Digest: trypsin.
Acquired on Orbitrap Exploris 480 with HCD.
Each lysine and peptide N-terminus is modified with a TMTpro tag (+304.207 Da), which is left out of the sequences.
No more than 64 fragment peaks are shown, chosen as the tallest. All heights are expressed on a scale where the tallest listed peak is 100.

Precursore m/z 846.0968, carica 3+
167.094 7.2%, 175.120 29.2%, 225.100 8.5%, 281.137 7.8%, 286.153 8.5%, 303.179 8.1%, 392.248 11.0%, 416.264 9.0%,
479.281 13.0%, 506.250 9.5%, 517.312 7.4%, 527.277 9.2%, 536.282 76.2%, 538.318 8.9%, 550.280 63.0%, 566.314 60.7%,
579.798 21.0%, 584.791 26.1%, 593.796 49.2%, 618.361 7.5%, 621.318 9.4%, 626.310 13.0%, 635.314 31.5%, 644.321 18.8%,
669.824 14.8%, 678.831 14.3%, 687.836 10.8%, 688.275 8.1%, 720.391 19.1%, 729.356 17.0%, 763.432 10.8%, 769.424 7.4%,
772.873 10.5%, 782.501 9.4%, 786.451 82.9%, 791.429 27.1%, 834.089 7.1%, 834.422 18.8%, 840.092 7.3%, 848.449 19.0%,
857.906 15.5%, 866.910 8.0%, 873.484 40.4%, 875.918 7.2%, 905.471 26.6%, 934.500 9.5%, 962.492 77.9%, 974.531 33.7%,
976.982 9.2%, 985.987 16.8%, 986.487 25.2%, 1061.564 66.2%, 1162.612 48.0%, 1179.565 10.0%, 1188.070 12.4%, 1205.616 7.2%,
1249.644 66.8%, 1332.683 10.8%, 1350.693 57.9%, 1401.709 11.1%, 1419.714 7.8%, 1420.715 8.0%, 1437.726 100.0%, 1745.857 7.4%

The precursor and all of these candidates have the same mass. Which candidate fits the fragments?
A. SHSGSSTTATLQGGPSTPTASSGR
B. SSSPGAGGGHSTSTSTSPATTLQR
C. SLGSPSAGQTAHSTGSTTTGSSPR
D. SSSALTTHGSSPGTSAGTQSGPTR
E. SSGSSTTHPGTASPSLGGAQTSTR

B = SSSPGAGGGHSTSTSTSPATTLQR. For the b and y ions, the match counts are 2 for A, 28 for B, 2 for C, 5 for D and 3 for E.

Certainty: near certain, 99%
Identified fragments: 175.12 [y1], 303.18 [y2], 416.26 [y3], 517.31 [y4], 618.36 [y5], 786.45 [y7], 873.48 [y8], 974.53 [y9], 1061.56 [y10], 1162.61 [y11], 1249.64 [y12], 1350.69 [y13], 1437.73 [y14], 1745.86 [y18], 985.99 [y21++], 392.25 [b1], 479.28 [b2], 566.31 [b3], 720.39 [b5], 791.43 [b6], 848.45 [b7], 905.47 [b8], 962.49 [b9], 550.28 [b10++], 593.80 [b11++], 644.32 [b12++], 687.84 [b13++], 875.92 [b17++], 286.15 [y2-NH3], 769.42 [y7-NH3], 1332.68 [y13-H2O], 1419.71 [y14-H2O], 976.98 [y21-H2O++], 584.79 [b11-H2O++], 635.31 [b12-H2O++], 678.83 [b13-H2O++], 729.36 [b14-H2O++], 772.87 [b15-H2O++], 866.91 [b17-H2O++], 538.32 [a3], 763.43 [a6], 934.50 [a9], 840.09 [parent-H2O+++], 225.10 [int HS], 986.49 [y21++ 13C], 1420.72 [y14-H2O 13C]